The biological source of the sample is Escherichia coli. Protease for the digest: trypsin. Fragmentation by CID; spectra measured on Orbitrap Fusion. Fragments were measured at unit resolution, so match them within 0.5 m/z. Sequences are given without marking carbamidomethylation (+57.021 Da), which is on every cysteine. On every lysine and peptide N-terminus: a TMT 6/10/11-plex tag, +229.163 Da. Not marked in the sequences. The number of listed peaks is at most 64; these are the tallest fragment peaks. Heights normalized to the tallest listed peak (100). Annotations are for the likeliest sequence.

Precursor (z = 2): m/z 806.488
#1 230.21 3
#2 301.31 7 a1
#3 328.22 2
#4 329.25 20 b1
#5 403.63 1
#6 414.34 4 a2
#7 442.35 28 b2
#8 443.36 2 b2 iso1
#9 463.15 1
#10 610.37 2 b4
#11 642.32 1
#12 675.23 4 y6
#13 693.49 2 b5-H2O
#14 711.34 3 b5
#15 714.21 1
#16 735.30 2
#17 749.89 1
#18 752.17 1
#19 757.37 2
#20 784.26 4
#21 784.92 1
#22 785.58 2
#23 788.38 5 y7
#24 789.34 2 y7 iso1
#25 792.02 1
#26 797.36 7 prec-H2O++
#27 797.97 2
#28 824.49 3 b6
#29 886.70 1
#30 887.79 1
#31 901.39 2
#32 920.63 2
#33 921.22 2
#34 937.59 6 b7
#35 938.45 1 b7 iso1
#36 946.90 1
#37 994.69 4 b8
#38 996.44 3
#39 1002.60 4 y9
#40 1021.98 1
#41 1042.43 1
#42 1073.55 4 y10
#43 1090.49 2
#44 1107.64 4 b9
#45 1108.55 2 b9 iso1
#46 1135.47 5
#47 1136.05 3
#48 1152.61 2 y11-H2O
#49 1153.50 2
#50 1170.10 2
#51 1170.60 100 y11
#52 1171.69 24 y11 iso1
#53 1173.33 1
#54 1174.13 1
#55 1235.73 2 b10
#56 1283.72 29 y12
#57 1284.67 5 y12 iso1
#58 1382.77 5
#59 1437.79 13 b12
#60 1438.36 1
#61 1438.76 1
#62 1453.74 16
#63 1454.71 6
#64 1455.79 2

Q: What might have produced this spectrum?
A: {"VIPATILGIQSDR": "confident, 99%"}

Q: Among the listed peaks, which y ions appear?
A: y6, y7, y9, y10, y11 and y12.

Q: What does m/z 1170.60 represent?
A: At m/z 1170.60 the ion is y11, which denotes the last 11 residues (PATILGIQSDR), charge 1+.

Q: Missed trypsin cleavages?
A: Missed sites: 0.

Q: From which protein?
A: Glycine--tRNA ligase beta subunit (glyS, P67031), residues 172 to 184.